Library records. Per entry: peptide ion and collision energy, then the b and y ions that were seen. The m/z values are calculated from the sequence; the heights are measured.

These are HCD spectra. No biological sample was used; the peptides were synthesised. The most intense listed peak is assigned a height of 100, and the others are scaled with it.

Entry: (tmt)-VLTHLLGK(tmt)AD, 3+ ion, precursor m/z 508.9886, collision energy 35
205.082 1 y_2
329.239 7 b_1
340.718 100 b_4^2
366.726 2 y_5^2
397.260 25 b_5^2
442.323 14 b_2
453.802 3 b_6^2
482.313 3 b_7^2
491.798 3 y_7^2
543.370 73 b_3
562.340 7 y_3
619.361 74 y_4
680.429 35 b_4
732.445 72 y_5
793.513 2 b_5
845.529 19 y_6

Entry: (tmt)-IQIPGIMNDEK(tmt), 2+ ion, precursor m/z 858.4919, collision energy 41
343.254 54 b_1
376.276 17 y_1
471.313 100 b_2
505.318 26 y_2
584.397 15 b_3
620.345 6 y_3
734.388 8 y_4
738.471 5 b_5
851.555 2 b_6
865.429 8 y_5
978.513 3 y_6
1035.534 4 y_7
1132.587 20 y_8
1245.671 1 y_9

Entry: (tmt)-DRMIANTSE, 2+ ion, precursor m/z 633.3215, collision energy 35
148.060 33 y_1
235.092 70 y_2
336.140 14 y_3
345.197 49 b_1
373.215 17 b_4^2
408.734 25 b_5^2
465.755 87 b_6^2
516.279 93 b_7^2
559.795 100 b_8^2
745.423 18 b_4
816.460 25 b_5
921.446 24 y_8
930.503 41 b_6

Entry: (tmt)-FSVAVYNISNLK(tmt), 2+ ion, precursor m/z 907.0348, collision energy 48
376.276 35 y_1
377.239 68 b_1
464.271 100 b_2
489.360 13 y_2
563.339 59 b_3
603.403 5 y_3
634.376 77 b_4
690.435 8 y_4
733.445 24 b_5
803.519 1 y_5
896.508 5 b_6
917.562 1 y_6
1010.551 5 b_7
1080.625 1 y_7

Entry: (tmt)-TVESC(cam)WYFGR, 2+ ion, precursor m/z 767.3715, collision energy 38
175.119 73 y_1
232.140 20 y_2
331.218 77 b_1
379.209 23 y_3
430.286 38 b_2
542.272 16 y_4
559.329 53 b_3
646.361 36 b_4
728.352 16 y_5
806.392 100 b_5
888.382 12 y_6
975.414 51 y_7
992.471 43 b_6
1104.457 25 y_8
1155.534 19 b_7
1203.525 27 y_9
1302.603 4 b_8
1359.624 13 b_9

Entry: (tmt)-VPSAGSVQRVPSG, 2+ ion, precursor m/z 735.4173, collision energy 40
260.124 26 y_3
329.239 100 b_1
359.193 3 y_4
426.291 4 b_2
513.323 4 b_3
515.294 5 y_5
556.325 13 b_9^2
584.361 4 b_4
641.382 6 b_5
643.352 4 y_6
728.414 13 b_6
742.421 6 y_7
827.482 6 b_7
829.453 3 y_8
886.474 8 y_9
955.541 4 b_8
957.511 12 y_10
1044.543 13 y_11
1141.596 77 y_12

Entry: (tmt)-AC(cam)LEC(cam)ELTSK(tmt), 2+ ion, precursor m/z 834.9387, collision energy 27
301.207 94 b_1
376.276 77 y_1
461.238 80 b_2
463.308 99 y_2
564.355 97 y_3
574.322 67 b_3
677.440 83 y_4
703.365 100 b_4
806.482 40 y_5
863.395 34 b_5
966.513 87 y_6
992.438 61 b_6
1095.555 40 y_7
1105.522 42 b_7
1206.570 28 b_8
1208.639 32 y_8
1293.602 12 b_9
1368.670 26 y_9